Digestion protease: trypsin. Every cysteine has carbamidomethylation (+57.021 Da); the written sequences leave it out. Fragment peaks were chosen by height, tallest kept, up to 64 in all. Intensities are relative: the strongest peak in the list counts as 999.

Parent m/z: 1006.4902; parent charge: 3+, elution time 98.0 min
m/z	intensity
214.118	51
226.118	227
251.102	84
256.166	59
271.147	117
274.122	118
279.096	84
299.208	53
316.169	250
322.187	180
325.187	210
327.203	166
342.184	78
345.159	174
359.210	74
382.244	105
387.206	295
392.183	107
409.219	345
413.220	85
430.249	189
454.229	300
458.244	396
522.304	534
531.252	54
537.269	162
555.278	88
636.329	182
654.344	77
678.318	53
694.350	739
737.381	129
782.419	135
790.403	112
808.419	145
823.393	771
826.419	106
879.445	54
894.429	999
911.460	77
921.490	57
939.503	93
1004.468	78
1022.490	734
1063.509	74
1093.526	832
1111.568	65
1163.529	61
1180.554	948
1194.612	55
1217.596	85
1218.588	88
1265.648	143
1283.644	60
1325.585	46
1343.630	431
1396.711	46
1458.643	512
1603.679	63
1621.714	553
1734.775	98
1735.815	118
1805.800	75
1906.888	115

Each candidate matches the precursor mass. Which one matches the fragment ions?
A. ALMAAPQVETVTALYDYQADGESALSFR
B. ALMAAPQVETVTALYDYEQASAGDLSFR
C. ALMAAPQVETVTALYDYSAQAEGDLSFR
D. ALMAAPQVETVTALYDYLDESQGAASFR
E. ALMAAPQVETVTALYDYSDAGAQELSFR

C (ALMAAPQVETVTALYDYSAQAEGDLSFR).

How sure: firm, 99%
Peak annotations:
  322.187 y2+
  409.219 y3+
  522.304 y4+
  694.350 y6+
  823.393 y7+
  894.429 y8+
  1022.490 y9+
  1093.526 y10+
  1180.554 y11+
  1343.630 y12+
  1458.643 y13+
  1621.714 y14+
  1734.775 y15+
  1805.800 y16+
  1906.888 y17+
  316.169 b3+
  387.206 b4+
  458.244 b5+
  782.419 b8+
  911.460 b9+
  1111.568 b11+
  1283.644 b13+
  1004.468 y9-H2O+
  1163.529 y11-NH3+
  1603.679 y14-H2O+
  1194.612 b12-H2O+
  1265.648 b13-H2O+
  359.210 a4+
  430.249 a5+
  226.118 internal PQ
  251.102 internal YS
  274.122 internal MAA
  279.096 internal YD
  325.187 internal PQV
  392.183 internal LYD
  454.229 internal PQVE
  555.278 internal PQVET
  654.344 internal PQVETV